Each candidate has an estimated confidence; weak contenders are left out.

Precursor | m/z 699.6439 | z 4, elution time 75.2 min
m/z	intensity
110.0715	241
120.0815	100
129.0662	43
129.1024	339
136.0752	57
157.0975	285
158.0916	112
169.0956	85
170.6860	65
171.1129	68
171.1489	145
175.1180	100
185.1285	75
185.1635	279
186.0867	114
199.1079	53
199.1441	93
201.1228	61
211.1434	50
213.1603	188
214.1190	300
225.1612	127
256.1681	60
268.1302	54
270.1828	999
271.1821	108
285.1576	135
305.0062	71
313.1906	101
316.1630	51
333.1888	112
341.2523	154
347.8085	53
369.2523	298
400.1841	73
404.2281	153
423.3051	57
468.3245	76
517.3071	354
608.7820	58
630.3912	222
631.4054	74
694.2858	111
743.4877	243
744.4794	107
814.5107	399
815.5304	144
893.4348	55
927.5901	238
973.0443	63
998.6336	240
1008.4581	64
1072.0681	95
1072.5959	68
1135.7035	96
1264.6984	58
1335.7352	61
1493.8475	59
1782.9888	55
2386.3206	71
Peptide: GVLVVNAPTSNIHSAAEHALALLLAASR - 99%
Modified residues: none
Elemental formula: C123H207N37O37
Mass error: +0.4 ppm
Bonds covered: 17 of 27
Protein's organism: Mycobacterium tuberculosis
Measured neutral mass: 2794.546 Da
Residues the ladder does not order: G1-V2, N6-A7, P8-T9, S10-H13, S14-E17, A26-S27
Identified fragments:
110.0715	241	Imm-H
120.0815	100	?
129.0662	43	?
129.1024	339	a2
136.0752	57	?
157.0975	285	b2
158.0916	112	y1-NH3
169.0956	85	internal-AP
170.6860	65	?
171.1129	68	internal-PT-CO
171.1489	145	internal-VV-CO
175.1180	100	y1
185.1285	75	internal-AL
185.1635	279	internal-VL-CO
186.0867	114	internal-NA
199.1079	53	internal-PT
199.1441	93	internal-VV
201.1228	61	?
211.1434	50	?
213.1603	188	internal-VL
214.1190	300	internal-VN
225.1612	127	?
256.1681	60	internal-ALA
268.1302	54	?
270.1828	999	b3
271.1821	108	?
285.1576	135	internal-VNA
305.0062	71	?
313.1906	101	internal-VVN
316.1630	51	y3-NH3
333.1888	112	y3
341.2523	154	?
347.8085	53	?
369.2523	298	b4
400.1841	73	internal-PTSN
404.2281	153	y4
423.3051	57	?
468.3245	76	b5
517.3071	354	y5
608.7820	58	?
630.3912	222	y6
631.4054	74	?
694.2858	111	?
743.4877	243	y7
744.4794	107	?
814.5107	399	y8
815.5304	144	?
893.4348	55	?
927.5901	238	y9
973.0443	63	y19 2+
998.6336	240	y10
1008.4581	64	?
1072.0681	95	y21 2+
1072.5959	68	?
1135.7035	96	y11
1264.6984	58	?
1335.7352	61	?
1493.8475	59	y15
1782.9888	55	?
2386.3206	71	?

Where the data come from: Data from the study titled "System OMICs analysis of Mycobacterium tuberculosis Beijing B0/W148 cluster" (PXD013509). The sample comes from Mycobacterium tuberculosis. The sample: material: cells; medium: Middlebrook 7H9 with OADC; extract: whole-cell lysate, in-gel trypsin digest. Digest: trypsin. Data acquired on Q Exactive.